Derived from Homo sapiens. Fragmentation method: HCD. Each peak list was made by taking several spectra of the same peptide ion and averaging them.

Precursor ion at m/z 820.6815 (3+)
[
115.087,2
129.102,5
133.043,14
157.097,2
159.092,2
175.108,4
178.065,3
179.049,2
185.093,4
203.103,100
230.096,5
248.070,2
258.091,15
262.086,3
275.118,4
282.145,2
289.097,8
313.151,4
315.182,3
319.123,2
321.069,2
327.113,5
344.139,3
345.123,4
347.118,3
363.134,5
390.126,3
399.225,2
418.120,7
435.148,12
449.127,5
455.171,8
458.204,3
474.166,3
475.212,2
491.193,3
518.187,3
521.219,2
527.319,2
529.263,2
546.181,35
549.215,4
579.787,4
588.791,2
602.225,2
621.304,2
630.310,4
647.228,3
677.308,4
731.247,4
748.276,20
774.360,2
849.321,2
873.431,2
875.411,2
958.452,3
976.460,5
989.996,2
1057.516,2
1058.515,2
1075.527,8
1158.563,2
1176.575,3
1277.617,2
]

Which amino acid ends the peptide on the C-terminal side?
Serine, symbol S.

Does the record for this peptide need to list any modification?
Yes (carbamidomethylation on C3, carbamidomethylation on C12, carbamidomethylation on C17 and carbamidomethylation on C18).

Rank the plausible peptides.
TTC(cam)WKPTTVTTC(cam)SSTPC(cam)C(cam)QPS
Assignment confidence: 0.99

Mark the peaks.
491.193: y(4)
748.276: y(6) +PC(cam)
849.321: y(7) +T
203.103: b(2) +TT
363.134: b(3) +C(cam)
549.215: b(4) +W
677.308: b(5) +K
774.360: b(6) +P
875.411: b(7) +T
976.460: b(8) +T
1075.527: b(9) +V
1176.575: b(10) +T
588.791: b(10)++
1277.617: b(11) +T
313.151: y(3)-H2O
474.166: y(4)-NH3
731.247: y(6)-NH3
185.093: b(2)-H2O
345.123: b(3)-H2O
958.452: b(8)-H2O
1057.516: b(9)-H2O
529.263: b(9)-H2O++
1158.563: b(10)-H2O
579.787: b(10)-H2O++
630.310: b(11)-H2O++
175.108: a(2)
521.219: a(4)
230.096: int(PC(cam)-CO)
248.070: int(C(cam)S)
258.091: int(PC(cam))
262.086: int(TC(cam))
289.097: int(C(cam)Q)
315.182: int(WK)
319.123: int(C(cam)W-CO)
321.069: int(C(cam)C(cam))
347.118: int(C(cam)W)
399.225: int(PTTV)
418.120: int(PC(cam)C(cam))
449.127: int(C(cam)C(cam)Q)
475.212: int(C(cam)WK)
546.181: int(PC(cam)C(cam)Q)
133.043: immonium C(cam)
159.092: immonium W
1058.515: b(9)-H2O M+1

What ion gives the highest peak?
The ion b(2) gives the peak at m/z 203.103; it corresponds to the first 2 residues (TT), charge 1+.